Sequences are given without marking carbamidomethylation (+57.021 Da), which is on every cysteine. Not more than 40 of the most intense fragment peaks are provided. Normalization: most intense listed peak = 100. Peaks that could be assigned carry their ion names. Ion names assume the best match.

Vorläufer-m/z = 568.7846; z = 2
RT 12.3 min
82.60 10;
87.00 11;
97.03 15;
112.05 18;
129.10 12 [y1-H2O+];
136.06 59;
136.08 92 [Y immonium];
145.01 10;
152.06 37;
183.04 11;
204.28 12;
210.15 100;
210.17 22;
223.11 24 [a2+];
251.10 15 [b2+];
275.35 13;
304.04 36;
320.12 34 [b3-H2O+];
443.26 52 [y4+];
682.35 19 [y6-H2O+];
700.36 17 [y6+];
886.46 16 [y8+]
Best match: YSSVQEPQAK
Confidence in the match: 0.90
Precursor mass error: +3.2 ppm
Explained intensity: 44%
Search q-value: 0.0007
Measured neutral mass: 1135.555 Da
Order not shown by the fragments: Y1-S2, S3-V4, Q5-E6, P7-K10

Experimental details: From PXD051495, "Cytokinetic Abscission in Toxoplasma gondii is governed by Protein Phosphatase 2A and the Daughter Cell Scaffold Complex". The biological source of the sample is Toxoplasma gondii. The protease here was trypsin. Note that the instrument was Q Exactive HF.